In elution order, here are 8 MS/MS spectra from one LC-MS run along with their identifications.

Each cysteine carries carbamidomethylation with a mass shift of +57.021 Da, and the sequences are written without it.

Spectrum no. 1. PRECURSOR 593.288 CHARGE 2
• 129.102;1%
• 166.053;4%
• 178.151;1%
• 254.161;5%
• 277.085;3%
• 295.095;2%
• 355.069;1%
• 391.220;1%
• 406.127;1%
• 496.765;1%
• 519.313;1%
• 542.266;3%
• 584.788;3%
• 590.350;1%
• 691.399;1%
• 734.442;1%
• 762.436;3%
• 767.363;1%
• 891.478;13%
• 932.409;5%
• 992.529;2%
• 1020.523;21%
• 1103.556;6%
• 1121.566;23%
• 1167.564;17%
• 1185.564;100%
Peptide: RPHKATAEEM(ox) - 99%
Assignments:
  166.05 y1
  254.16 b2
  277.09 y2-18
  295.10 y2
  391.22 b3
  406.13 y3-18
  519.31 b4
  590.35 b5
  691.40 b6
  734.44 a7
  762.44 b7
  891.48 b8
  932.41 y8
  992.53 a9
  1020.52 b9
  1185.56 precursor

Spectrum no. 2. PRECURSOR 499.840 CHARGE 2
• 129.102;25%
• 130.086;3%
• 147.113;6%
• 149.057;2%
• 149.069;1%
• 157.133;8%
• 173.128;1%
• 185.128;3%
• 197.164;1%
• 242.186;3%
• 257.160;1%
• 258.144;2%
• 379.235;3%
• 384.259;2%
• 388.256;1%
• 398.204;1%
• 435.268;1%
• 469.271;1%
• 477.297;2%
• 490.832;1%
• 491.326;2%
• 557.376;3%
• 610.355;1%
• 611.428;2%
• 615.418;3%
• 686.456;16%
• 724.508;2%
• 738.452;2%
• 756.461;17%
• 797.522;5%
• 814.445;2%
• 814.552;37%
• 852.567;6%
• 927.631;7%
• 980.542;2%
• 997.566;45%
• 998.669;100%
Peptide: ALKAKVIQK - 99%
Assignments:
  129.10 y1-18
  130.09 y1-17
  147.11 y1
  157.13 a2
  185.13 b2
  257.16 y2-18
  258.14 y2-17
  384.26 b4
  388.26 y3
  490.83 precursor-18^2
  491.33 precursor-17^2
  611.43 b6
  615.42 y5
  686.46 y6
  724.51 b7
  797.52 y7-17
  814.55 y7
  852.57 b8
  927.63 y8
  998.67 precursor

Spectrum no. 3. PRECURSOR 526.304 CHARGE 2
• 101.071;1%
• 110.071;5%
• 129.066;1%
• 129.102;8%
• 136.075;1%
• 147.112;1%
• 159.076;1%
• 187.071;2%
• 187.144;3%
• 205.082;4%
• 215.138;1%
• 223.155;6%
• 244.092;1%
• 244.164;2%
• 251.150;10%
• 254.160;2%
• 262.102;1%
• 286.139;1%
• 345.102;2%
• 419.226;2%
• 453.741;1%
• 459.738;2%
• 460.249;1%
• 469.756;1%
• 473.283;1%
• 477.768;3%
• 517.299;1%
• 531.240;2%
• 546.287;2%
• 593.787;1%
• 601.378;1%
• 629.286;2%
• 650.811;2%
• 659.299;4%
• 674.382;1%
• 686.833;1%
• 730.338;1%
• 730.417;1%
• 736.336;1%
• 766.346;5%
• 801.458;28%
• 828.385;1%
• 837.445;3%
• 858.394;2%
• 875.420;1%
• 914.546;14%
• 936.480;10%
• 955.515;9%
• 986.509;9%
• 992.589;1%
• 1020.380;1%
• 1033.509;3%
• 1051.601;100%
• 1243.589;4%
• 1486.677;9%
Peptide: HLAEKALNR - 98%
Assignments:
  110.07 Imm-H
  223.16 a2
  251.15 b2
  473.28 y4
  517.30 precursor-18^2
  601.38 y5
  730.42 y6
  801.46 y7
  914.55 y8
  1051.60 precursor

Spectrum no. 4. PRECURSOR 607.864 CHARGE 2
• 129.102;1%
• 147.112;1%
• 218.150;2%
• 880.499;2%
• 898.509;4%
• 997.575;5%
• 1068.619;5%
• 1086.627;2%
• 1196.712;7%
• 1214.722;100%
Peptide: AVRNISKEVAK - 90%
Assignments:
  129.10 y1-18
  147.11 y1
  218.15 y2
  880.50 b8-18
  898.51 b8
  997.58 b9
  1068.62 b10
  1214.72 precursor

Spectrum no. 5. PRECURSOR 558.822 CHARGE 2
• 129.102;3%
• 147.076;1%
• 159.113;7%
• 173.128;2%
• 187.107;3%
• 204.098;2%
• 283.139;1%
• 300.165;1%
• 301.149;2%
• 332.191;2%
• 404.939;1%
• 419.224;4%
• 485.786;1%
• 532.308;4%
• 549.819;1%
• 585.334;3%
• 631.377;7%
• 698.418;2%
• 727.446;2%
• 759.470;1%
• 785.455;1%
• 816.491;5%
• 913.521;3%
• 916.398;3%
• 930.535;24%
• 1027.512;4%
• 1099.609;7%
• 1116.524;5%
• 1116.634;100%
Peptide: SVNGKVLSKGQ - 99%
Assignments:
  147.08 y1
  159.11 a2
  187.11 b2
  204.10 y2
  283.14 b3-18
  300.17 int. NGK
  301.15 b3
  332.19 y3
  419.22 y4
  485.79 b10^2
  532.31 y5
  549.82 precursor-18^2
  585.33 b6
  631.38 y6
  698.42 b7
  759.47 y7
  785.46 b8
  816.49 y8
  930.54 y9
  1116.63 precursor

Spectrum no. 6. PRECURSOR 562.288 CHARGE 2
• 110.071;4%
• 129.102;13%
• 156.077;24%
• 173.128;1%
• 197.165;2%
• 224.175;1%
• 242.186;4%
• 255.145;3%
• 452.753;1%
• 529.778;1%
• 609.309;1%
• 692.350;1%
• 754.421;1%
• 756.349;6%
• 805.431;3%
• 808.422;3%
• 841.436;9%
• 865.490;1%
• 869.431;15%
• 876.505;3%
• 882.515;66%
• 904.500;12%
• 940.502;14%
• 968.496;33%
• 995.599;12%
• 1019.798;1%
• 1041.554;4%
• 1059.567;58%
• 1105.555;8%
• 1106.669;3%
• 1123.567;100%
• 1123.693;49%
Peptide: SLDRHM(ox)LVH - 99%
Assignments:
  110.07 Imm-H
  156.08 y1
  173.13 a2
  255.15 y2
  609.31 b5
  692.35 b6-64
  756.35 b6
  805.43 b7-64
  808.42 y6
  841.44 a7
  869.43 b7
  904.50 b8-64
  940.50 a8
  968.50 b8
  1123.57 precursor

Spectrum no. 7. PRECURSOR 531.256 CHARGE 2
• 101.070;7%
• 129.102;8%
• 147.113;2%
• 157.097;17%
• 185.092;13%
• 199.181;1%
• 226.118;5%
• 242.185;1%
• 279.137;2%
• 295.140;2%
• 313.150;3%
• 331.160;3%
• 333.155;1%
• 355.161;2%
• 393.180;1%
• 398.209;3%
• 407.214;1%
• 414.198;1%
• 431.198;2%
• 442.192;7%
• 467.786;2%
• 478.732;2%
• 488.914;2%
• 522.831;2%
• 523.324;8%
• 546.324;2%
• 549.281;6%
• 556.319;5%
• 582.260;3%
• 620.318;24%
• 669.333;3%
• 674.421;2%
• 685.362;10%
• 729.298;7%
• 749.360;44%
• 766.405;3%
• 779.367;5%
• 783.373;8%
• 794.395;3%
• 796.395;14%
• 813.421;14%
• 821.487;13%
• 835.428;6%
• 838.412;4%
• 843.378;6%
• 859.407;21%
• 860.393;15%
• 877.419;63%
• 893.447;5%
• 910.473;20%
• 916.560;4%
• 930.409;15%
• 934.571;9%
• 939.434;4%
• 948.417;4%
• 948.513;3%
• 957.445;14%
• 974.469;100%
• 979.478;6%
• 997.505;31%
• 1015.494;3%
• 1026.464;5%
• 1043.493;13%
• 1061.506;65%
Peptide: SPQEARNM(ox)L - 99%
Assignments:
  101.07 Imm-Q
  157.10 a2
  185.09 b2
  226.12 int. PQ
  279.14 y2
  295.14 b3-18
  313.15 b3
  355.16 int. PQE
  393.18 y3
  414.20 a4
  442.19 b4
  478.73 y8-18^2
  549.28 y4
  556.32 y5-64
  620.32 y5
  669.33 b6
  685.36 y6-64
  749.36 y6
  783.37 b7
  813.42 y7-64
  859.41 y7-18
  860.39 y7-17
  877.42 y7
  910.47 y8-64
  930.41 b8
  957.45 y8-17
  974.47 y8
  1061.51 precursor

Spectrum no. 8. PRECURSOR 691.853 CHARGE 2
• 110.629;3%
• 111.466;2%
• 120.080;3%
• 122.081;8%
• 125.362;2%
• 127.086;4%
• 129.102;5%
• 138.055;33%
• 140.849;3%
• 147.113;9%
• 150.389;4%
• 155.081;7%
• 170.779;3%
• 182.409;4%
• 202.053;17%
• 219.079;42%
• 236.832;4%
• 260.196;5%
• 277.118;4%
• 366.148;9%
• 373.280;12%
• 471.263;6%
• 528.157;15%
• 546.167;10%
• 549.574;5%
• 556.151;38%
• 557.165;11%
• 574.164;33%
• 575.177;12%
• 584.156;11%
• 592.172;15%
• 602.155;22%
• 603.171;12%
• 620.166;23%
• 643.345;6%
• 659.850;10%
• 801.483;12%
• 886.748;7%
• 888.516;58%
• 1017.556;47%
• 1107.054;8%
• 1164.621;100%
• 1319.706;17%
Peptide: AM(ox)FESSQNVLLK - 99%
Assignments:
  120.08 Imm-F
  129.10 y1-18
  147.11 y1
  155.08 b2-64
  219.08 b2
  260.20 y2
  277.12 int. FE
  366.15 b3
  373.28 y3
  659.85 precursor-64^2
  801.48 y7
  888.52 y8
  1017.56 y9
  1164.62 y10

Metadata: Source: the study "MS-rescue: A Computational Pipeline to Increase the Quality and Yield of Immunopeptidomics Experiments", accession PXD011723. The sample under study is from Homo sapiens. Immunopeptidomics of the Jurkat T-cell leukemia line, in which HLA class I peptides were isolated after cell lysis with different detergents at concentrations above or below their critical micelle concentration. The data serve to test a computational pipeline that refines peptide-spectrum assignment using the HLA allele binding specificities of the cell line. Conditions of this sample: strain: Jurkat; material: cells; health: T-cell acute lymphoblastic leukemia; treatment: lysis with sodium deoxycholate; dose: 0.25% (w/v); extract: HLA class I immunoprecipitation (W6/32); fraction: pooled even fractions. Digestion enzyme: none used. The peptides were measured on Orbitrap Fusion Lumos.